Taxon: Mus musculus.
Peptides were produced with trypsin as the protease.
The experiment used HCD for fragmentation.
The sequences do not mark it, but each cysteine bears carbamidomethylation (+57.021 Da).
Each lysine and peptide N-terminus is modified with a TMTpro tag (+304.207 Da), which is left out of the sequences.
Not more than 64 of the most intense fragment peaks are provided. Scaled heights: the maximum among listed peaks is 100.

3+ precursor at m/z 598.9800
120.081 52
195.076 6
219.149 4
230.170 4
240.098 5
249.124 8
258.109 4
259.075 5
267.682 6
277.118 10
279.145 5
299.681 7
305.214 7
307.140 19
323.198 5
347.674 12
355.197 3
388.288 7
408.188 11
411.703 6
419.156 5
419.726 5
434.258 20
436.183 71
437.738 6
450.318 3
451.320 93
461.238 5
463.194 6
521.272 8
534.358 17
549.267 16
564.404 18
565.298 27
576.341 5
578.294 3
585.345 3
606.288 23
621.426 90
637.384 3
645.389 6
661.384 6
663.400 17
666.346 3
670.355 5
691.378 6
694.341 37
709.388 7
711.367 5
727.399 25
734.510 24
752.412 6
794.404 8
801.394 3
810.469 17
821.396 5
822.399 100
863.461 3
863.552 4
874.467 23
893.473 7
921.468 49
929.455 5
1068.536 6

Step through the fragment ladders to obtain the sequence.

The neutral mass of the precursor (m/z 598.9800, 3+) is 1793.918 Da.

The y series is read from the C-terminus and starts from water plus a proton (19.018):
y1 451.320: +432.302 = K(+304.21)
y3 727.399: +276.079 = a gap (could be E + M(+15.99), in either order)
y4 874.467: +147.068 = F
Interval from the last y ion to the full peptide (MH+): 920.46 = residues not identified by this step

b series from the N-terminal end, starting value H+ (1.007):
b1 434.258: +433.251 = E with the terminal +304.21
b2 565.298: +131.040 = M
b3 694.341: +129.043 = E
b4 822.399: +128.058 = Q
b5 921.468: +99.069 = V
b6 1068.536: +147.068 = F
MH+ - H2O - last b ion: 708.38 = residues not identified by this step

So far the sequence reads EMEQVF<gap 276.079>K, with masses in place of the unread parts.

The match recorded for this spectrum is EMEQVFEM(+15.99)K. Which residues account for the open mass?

EM(+15.99) weighs 276.078, for the gap of 276.079.
Peptide mass: 1793.919 Da (calculated).

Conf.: 0.99
Annotated peaks: 451.320 [y1], 299.681 [y2(2+)], 727.399 [y3], 874.467 [y4], 437.738 [y4(2+)], 434.258 [b1], 565.298 [b2], 694.341 [b3], 822.399 [b4], 921.468 [b5], 1068.536 [b6], 534.358 [y2-CH4SO], 267.682 [y2-CH4SO(2+)], 663.400 [y3-CH4SO], 709.388 [y3-H2O], 355.197 [y3-H2O(2+)], 810.469 [y4-CH4SO], 666.346 [a3], 794.404 [a4], 893.473 [a5], 240.098 [int EQ-H2O], 249.124 [int FE-CO], 258.109 [int EQ], 277.118 [int FE], 120.081 [immonium F], 305.214 [whole tag]